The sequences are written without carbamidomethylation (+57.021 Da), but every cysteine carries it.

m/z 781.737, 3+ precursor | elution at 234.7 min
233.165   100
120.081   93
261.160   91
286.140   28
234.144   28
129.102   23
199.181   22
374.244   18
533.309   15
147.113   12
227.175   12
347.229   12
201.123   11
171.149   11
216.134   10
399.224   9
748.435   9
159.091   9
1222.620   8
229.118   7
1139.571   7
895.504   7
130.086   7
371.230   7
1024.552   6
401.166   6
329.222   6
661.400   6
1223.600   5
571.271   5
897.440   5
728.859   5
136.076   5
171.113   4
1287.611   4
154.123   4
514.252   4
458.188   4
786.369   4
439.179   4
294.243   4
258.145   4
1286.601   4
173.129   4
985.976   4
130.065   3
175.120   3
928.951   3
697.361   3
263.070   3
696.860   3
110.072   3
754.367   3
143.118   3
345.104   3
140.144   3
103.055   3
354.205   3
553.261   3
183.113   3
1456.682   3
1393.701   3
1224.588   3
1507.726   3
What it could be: {"FLILGDIDGLM(ox)DEFSKWLSK": "99%"}
PTMs: oxidation on M11; Calculated monoisotopic mass: 2342.1868 Da; Matched intensity: 85%; Backbone bonds with an ion: 14 of 19; Protein's organism: Homo sapiens
Labelled peaks:
147.113 → y(1)
234.144 → y(2)
347.229 → y(3)
533.309 → y(4)
661.400 → y(5)
748.435 → y(6)
895.504 → y(7)
1024.552 → y(8)
1139.571 → y(9)
1286.601 → y(10)
728.859 → y(12)²⁺
786.369 → y(13)²⁺
261.160 → b(2)
374.244 → b(3)
129.102 → y(1)-H2O
130.086 → y(1)-NH3
216.134 → y(2)-H2O
329.222 → y(3)-H2O
696.860 → y(12)-CH4SO²⁺
897.440 → b(16)-NH3²⁺
233.165 → a(2)
143.118 → int LG-CO
171.113 → int LG
173.129 → int LS-CO
183.113 → int LS-H2O
199.181 → int LI-CO
201.123 → int LS
227.175 → int LI
229.118 → int DI
263.070 → int M(ox)D
286.140 → int LGD
399.224 → int ILGD
401.166 → int GDID
120.081 → F immonium
159.091 → W immonium
697.361 → y(12)-CH4SO²⁺+i
1287.611 → y(10)+i

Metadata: Source organism: Homo sapiens. The sample: material: peripheral blood mononuclear cells; treatment: inflammatory stimulation plus dexamethasone; extract: nuclear proteins; method: Q Exactive LC-MS/MS. The peptides come from proteins digested with trypsin. The fragments were produced by HCD.